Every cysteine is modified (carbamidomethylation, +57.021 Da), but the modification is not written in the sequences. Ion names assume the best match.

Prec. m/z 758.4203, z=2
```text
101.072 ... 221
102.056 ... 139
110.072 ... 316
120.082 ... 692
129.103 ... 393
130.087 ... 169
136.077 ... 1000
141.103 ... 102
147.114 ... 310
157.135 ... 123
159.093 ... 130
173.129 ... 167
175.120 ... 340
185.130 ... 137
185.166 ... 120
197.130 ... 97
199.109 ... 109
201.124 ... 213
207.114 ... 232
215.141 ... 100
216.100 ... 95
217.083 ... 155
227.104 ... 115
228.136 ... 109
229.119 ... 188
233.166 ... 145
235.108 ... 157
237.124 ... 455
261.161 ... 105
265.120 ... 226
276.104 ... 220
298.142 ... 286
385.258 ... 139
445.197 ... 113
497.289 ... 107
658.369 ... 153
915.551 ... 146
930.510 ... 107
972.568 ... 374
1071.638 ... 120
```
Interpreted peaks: imm F = 120.082; y9 = 972.568; y1 = 175.120; b3-H2O = 298.142; b2 = 217.083; y8 = 915.551; imm E = 102.056; y10 = 1071.638; b4 = 445.197
Proposed peptide: DTVEVGPNGFIVLR
Estimated confidence: fairly confident
Calculated monoisotopic mass: 1514.8093 Da
Matched intensity: 27%
Bond coverage: 5 of 13
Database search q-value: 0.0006
From protein: Oxidoreductase (FET33, Q5A503)
Taxon: Candida albicans
Order not fixed by the main ion series: D1-T2, V3-E4, P7-L13

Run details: Species: Candida albicans. Sample details: material: isolated mitochondria; extract: FASP trypsin digest. Proteolysis: trypsin. The spectra come from LTQ Orbitrap Elite, and fragmentation was by HCD.